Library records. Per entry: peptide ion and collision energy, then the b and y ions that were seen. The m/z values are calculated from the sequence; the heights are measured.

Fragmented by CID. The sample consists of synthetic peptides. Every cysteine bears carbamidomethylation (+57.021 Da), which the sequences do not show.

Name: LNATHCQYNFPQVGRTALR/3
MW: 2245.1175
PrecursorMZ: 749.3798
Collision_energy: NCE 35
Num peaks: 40
228.134 10 b2
269.143 40 b5++
299.171 30 b3
308.698 20 y5++
337.209 30 y6++
359.240 30 y3
400.219 40 b4
460.288 30 y4
494.719 30 b8++
499.299 140 y9++
537.278 80 b5
551.740 70 b9++
572.833 110 y10++
616.389 529 y5
625.275 50 b10++
629.854 190 y11++
673.410 539 y6
697.309 60 b6
711.386 669 y12++
737.830 769 b12++
772.479 30 y7
775.415 350 y13++
787.364 40 b13++
815.875 60 b14++
825.367 100 b7
855.431 999 y14++
893.926 80 b15++
900.537 60 y8
923.960 939 y15++
944.450 40 b16++
974.484 400 y16++
979.968 60 b17++
988.431 50 b8
997.590 50 y9
1010.003 360 y17++
1036.510 180 b18++
1067.024 40 y18++
1102.474 40 b9
1144.659 20 y10
1249.542 40 b10

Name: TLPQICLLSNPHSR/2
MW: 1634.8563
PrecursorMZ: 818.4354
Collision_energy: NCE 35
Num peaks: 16
496.263 150 y4
553.334 10 b5
610.306 70 y5
687.864 20 b12++
697.338 100 y6
711.370 999 y12++
713.365 30 b6
810.422 90 y7
923.506 30 y8
939.533 20 b8
1026.565 20 b9
1083.536 70 y9
1140.608 30 b10
1196.620 30 y10
1374.720 10 b12
1421.732 20 y12

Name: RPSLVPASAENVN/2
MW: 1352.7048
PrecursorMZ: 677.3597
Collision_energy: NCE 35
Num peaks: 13
454.277 10 b4
504.777 20 b10++
553.346 330 b5
561.799 220 b11++
611.333 999 b12++
633.284 10 y6
721.436 20 b7
801.374 260 y8
808.468 20 b8
879.505 30 b9
1008.547 30 b10
1122.590 40 b11
1221.659 10 b12